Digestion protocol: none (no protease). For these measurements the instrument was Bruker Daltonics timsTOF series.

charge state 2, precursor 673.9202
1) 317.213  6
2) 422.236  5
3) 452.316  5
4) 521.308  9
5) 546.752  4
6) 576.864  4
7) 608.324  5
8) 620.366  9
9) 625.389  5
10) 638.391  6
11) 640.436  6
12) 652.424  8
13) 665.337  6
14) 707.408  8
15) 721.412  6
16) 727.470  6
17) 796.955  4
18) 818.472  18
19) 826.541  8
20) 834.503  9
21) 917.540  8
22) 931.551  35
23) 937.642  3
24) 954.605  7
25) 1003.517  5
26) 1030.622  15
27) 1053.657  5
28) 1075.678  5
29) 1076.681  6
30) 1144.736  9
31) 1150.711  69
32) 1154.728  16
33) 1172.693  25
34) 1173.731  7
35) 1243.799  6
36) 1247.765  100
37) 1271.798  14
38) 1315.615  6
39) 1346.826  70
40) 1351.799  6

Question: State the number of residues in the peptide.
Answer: Length: 13 residues.

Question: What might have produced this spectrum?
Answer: VPPVQVSPLIKLG
Match confidence: 0.99

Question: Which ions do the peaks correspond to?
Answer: y12 1247.765; precursor 1346.826; y11 1150.711; b10 1030.622; b12 1271.798; b5 521.308; b6 620.366; b9 917.540; b7 707.408; y8 826.541; y9 954.605; y7 727.470; y6 640.436; a12 1243.799; y3 317.213; internal PPVQ 422.236; internal PLIK 452.316; y10 1053.657

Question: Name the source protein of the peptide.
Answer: ATP synthase F(0) complex subunit e, mitochondrial (ATP5ME, P56385), residues 2 to 14.